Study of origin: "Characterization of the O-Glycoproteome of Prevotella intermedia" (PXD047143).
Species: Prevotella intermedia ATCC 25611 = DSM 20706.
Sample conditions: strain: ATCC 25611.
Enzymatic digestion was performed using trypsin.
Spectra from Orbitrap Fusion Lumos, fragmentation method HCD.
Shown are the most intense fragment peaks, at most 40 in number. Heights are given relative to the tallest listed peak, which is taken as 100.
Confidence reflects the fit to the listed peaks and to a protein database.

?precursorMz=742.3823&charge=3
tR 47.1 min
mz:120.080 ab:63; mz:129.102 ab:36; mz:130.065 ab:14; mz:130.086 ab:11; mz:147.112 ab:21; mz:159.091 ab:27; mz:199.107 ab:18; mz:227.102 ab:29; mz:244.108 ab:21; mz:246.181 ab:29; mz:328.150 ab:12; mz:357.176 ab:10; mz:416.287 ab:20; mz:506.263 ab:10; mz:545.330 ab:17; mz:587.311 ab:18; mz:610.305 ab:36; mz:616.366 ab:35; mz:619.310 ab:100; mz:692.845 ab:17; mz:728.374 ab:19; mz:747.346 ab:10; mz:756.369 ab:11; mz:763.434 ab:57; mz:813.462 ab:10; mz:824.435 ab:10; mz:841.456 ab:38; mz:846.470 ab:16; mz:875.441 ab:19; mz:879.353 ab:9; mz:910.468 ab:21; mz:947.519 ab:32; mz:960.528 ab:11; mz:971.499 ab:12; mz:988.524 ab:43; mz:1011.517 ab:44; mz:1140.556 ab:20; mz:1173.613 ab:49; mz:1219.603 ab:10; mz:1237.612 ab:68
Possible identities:
#1 IKNELGWFPETM(ox)FAEGIVK	confident, 99%
Modified residues: oxidation on M12; Theoretical neutral mass: 2224.1238 Da; Precursor mass error: +0.6 ppm; Matched intensity: 92%; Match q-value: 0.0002; Stretches of unproven order: I1-W7, G16-I17
Marked peaks: [(120.080, "imm F"), (129.102, "y1-18"), (130.086, "y1-17"), (147.112, "y1"), (159.091, "imm W"), (199.107, "internal-PE-28"), (227.102, "internal-PE"), (244.108, "internal-GW"), (246.181, "y2"), (328.150, "internal-PET"), (357.176, "internal-NEL"), (416.287, "y4"), (506.263, "y9^2+"), (545.330, "y5"), (587.311, "y11-64^2+"), (610.305, "y11-18^2+"), (616.366, "y6"), (619.310, "y11^2+"), (692.845, "y12^2+"), (763.434, "y7"), (813.462, "a7"), (824.435, "b7-17"), (841.456, "b7"), (846.470, "y8-64"), (910.468, "y8"), (947.519, "y9-64"), (960.528, "a8"), (971.499, "b8-17"), (988.524, "b8"), (1011.517, "y9"), (1140.556, "y10"), (1173.613, "y11-64"), (1219.603, "y11-18"), (1237.612, "y11")]